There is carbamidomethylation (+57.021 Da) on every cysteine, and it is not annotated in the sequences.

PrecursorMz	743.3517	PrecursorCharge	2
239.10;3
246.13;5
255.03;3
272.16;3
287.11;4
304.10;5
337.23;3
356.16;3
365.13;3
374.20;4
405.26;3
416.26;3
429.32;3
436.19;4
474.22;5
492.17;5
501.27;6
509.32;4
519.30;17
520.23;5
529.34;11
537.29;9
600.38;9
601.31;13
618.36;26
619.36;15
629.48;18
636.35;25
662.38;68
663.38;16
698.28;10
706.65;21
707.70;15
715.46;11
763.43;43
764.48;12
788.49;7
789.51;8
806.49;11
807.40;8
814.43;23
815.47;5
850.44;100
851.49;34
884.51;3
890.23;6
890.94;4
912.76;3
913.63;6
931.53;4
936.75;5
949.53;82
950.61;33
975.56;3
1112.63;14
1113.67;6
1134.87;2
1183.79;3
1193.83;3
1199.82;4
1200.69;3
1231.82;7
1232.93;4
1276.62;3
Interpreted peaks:
- y(2), 304.10
- y(5), 662.38
- y(6), 763.43
- y(7), 850.44
- y(8), 949.53
- y(9), 1112.63
- y(10)²⁺, 600.38
- b(4), 374.20
- b(5), 537.29
- b(6), 636.35
- y(8)-H2O, 931.53
- b(4)-H2O, 356.16
- b(5)-H2O, 519.30
- b(6)-H2O, 618.36
- b(8)-H2O, 806.49
- a(5), 509.32
- y(5) M+1, 663.38
- y(6) M+1, 764.48
- y(7) M+1, 851.49
- y(8) M+1, 950.61
- y(9) M+1, 1113.67
Peptide call: ATNSYVSTPNFER
ID confidence: very strong
PTMs: none | Elemental formula: C64H96N18O23 | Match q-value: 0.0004 | Residues the ladder does not order: A1-N3, P9-F11, E12-R13

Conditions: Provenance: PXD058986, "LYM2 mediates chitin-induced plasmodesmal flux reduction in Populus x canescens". The sample was obtained from Populus tremula x Populus alba. Conditions of this sample: strain: INRA 717-1B4; material: leaf; extract: chitin bead affinity pull-down, SDS-PAGE gel slice in-gel tryptic digest. Protease for the digest: trypsin. Measurements were performed with LTQ Orbitrap Velos as the instrument. Expect fragment mass errors of up to 0.5 m/z.